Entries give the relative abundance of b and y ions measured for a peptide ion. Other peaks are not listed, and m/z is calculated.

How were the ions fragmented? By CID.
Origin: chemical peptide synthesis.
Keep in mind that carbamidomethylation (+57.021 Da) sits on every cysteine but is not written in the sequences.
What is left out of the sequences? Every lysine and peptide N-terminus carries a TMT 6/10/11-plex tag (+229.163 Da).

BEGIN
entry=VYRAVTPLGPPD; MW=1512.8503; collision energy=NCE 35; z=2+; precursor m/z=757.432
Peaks
231.098|18%[y2] 328.150|55%[y3]
329.239|18%[b1] 385.172|18%[y4]
460.282|13%[b6(2+)] 492.302|8%[b2]
498.256|8%[y5] 508.808|8%[b7(2+)]
511.785|3%[y10(2+)] 565.350|32%[b8(2+)]
593.861|47%[b9(2+)] 595.309|55%[y6]
642.387|82%[b10(2+)] 648.403|26%[b3]
690.914|34%[b11(2+)] 696.356|24%[y7]
719.440|13%[b4] 818.509|26%[b5]
866.462|5%[y9] 919.556|61%[b6]
1016.609|3%[b7] 1022.563|5%[y10]
1129.693|47%[b8] 1185.626|24%[y11]
1186.715|100%[b9] 1283.767|13%[b10]
END

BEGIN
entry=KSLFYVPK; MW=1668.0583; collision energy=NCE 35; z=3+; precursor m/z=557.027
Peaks
237.168|4%[y2(2+)] 294.218|3%[b1(2+)]
337.734|9%[b2(2+)] 376.276|10%[y1]
394.276|22%[b3(2+)] 467.810|42%[b4(2+)]
473.328|100%[y2] 549.342|36%[b5(2+)]
572.397|8%[y3] 587.428|1%[b1]
598.876|87%[b6(2+)] 674.460|1%[b2]
735.460|9%[y4] 787.544|2%[b3]
882.529|7%[y5] 934.613|3%[b4]
1097.676|4%[b5] 1196.744|7%[b6]
END

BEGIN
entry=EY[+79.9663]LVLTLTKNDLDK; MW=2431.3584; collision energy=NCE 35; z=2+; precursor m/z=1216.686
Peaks
359.213|4%[b1] 376.276|34%[y1]
491.303|7%[y2] 602.242|7%[b2]
604.387|37%[y3] 715.327|17%[b3]
719.414|7%[y4] 753.451|5%[y9(2+)]
800.462|2%[b9(2+)] 809.993|3%[y10(2+)]
814.395|51%[b4] 833.457|23%[y5]
857.483|6%[b10(2+)] 859.527|3%[y11(2+)]
914.997|18%[b11(2+)] 916.069|11%[y12(2+)]
927.479|42%[b5] 971.539|24%[b12(2+)]
1028.527|100%[b6] 1037.584|16%[y13(2+)]
1141.611|11%[b7] 1190.714|25%[y6]
1242.658|2%[b8] 1291.762|29%[y7]
1404.846|30%[y8] 1505.894|32%[y9]
1599.916|6%[b9] 1618.978|22%[y10]
1713.959|11%[b10] 1718.046|8%[y11]
1828.986|34%[b11] 1831.130|3%[y12]
1942.070|3%[b12]
END

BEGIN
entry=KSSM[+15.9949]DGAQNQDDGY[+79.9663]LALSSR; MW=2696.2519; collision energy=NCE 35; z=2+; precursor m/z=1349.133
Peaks
462.267|3%[y4] 533.304|4%[y5]
587.428|9%[b1] 588.750|1%[y10(2+)]
646.388|4%[y6] 674.460|4%[b2]
761.492|2%[b3] 818.904|1%[b11(2+)]
876.417|2%[b12(2+)] 889.418|1%[y7]
908.528|3%[b4] 946.439|100%[y8]
1023.555|99%[b5] 1026.443|2%[b14(2+)]
1061.466|45%[y9] 1080.576|2%[b6]
1151.613|5%[b7] 1175.045|2%[b17(2+)]
1176.493|5%[y10] 1262.077|7%[b19(2+)]
1279.672|8%[b8] 1304.552|1%[y11]
1393.715|3%[b9] 1418.595|6%[y12]
1521.773|4%[b10] 1617.690|2%[y14]
1636.800|32%[b11] 1674.712|84%[y15]
1751.827|64%[b12] 1789.739|2%[y16]
END

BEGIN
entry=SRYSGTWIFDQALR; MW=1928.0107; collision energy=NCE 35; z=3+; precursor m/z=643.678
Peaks
288.203|1%[y2] 301.666|1%[y5(2+)]
359.240|2%[y3] 375.201|1%[y6(2+)]
390.714|1%[b5(2+)] 441.238|4%[b6(2+)]
473.303|2%[b2] 487.299|50%[y4]
534.277|13%[b7(2+)] 575.306|2%[y9(2+)]
590.819|23%[b8(2+)] 602.326|12%[y5]
603.817|4%[y10(2+)] 636.367|2%[b3]
664.353|6%[b9(2+)] 721.867|100%[b10(2+)]
723.399|18%[b4] 749.394|29%[y6]
780.420|2%[b5] 785.896|16%[b11(2+)]
806.915|5%[y13(2+)] 821.415|24%[b12(2+)]
862.478|11%[y7] 877.957|21%[b13(2+)]
881.468|3%[b6] 1048.557|3%[y8]
1067.547|5%[b7] 1180.631|2%[b8]
END

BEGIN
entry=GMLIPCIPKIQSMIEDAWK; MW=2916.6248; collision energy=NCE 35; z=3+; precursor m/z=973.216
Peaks
287.192|3%[b1] 376.276|8%[y1]
418.232|14%[b2] 531.316|33%[b3]
562.355|6%[y2] 633.392|29%[y3]
644.400|45%[b4] 734.943|8%[b9(2+)]
748.419|6%[y4] 791.485|7%[b10(2+)]
855.514|10%[b11(2+)] 877.462|8%[y5]
899.030|5%[b12(2+)] 901.484|5%[b6]
904.013|1%[y11(2+)] 952.539|27%[y12(2+)]
964.550|3%[b13(2+)] 990.546|5%[y6]
1009.081|4%[y13(2+)] 1014.568|7%[b7]
1021.092|4%[b14(2+)] 1085.614|7%[b15(2+)]
1089.097|1%[y14(2+)] 1121.586|3%[y7]
1137.623|100%[y15(2+)] 1143.127|40%[b16(2+)]
1178.646|7%[b17(2+)] 1194.165|12%[y16(2+)]
1208.618|6%[y8] 1250.707|5%[y17(2+)]
1271.685|9%[b18(2+)] 1316.227|2%[y18(2+)]
1336.677|6%[y9] 1449.761|4%[y10]
1904.072|3%[y12]
END

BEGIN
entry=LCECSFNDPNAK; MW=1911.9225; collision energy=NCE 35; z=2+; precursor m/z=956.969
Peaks
343.254|3%[b1] 376.276|5%[y1]
447.313|5%[y2] 503.285|2%[b2]
561.356|1%[y3] 632.328|4%[b3]
641.308|5%[y9(2+)] 658.409|100%[y4]
773.435|3%[y5] 792.358|3%[b4]
879.390|4%[b5] 887.478|2%[y6]
1026.459|2%[b6] 1034.547|1%[y7]
1121.579|2%[y8] 1140.502|2%[b7]
1255.528|41%[b8] 1281.609|2%[y9]
1537.661|1%[b11]
END

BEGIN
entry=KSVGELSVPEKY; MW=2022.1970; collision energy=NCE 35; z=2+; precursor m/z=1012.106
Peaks
536.842|1%[b6(2+)] 539.339|20%[y2]
580.358|3%[b7(2+)] 587.428|16%[b1]
629.892|2%[b8(2+)] 668.382|4%[y3]
674.460|7%[b2] 675.379|3%[y10(2+)]
678.419|1%[b9(2+)] 718.895|2%[y11(2+)]
765.434|100%[y4] 773.529|10%[b3]
830.550|20%[b4] 864.503|16%[y5]
921.569|87%[b11(2+)] 951.535|16%[y6]
959.593|22%[b5] 1064.619|12%[y7]
1072.677|14%[b6] 1159.709|28%[b7]
1193.661|3%[y8] 1250.683|12%[y9]
1258.777|49%[b8] 1349.751|5%[y10]
1355.830|1%[b9] 1436.783|10%[y11]
1484.872|11%[b10]
END

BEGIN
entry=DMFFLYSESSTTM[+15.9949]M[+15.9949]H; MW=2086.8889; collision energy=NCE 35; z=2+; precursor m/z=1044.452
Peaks
303.112|3%[y2] 345.197|11%[b1]
413.657|3%[y7(2+)] 450.148|5%[y3]
476.238|11%[b2] 551.195|3%[y4]
603.226|8%[y10(2+)] 623.306|27%[b3]
652.243|5%[y5] 659.768|8%[y11(2+)]
739.275|11%[y6] 770.374|68%[b4]
806.837|5%[y13(2+)] 826.307|70%[y7]
872.357|8%[y14(2+)] 883.459|100%[b5]
955.350|24%[y8] 1046.522|19%[b6]
1133.554|24%[b7] 1205.445|65%[y10]
1262.596|38%[b8] 1318.529|14%[y11]
1349.629|24%[b9] 1436.661|11%[b10]
1465.597|8%[y12] 1537.708|5%[b11]
1612.666|8%[y13] 1638.756|8%[b12]
1743.706|3%[y14] 1785.791|14%[b13]
1932.827|19%[b14]
END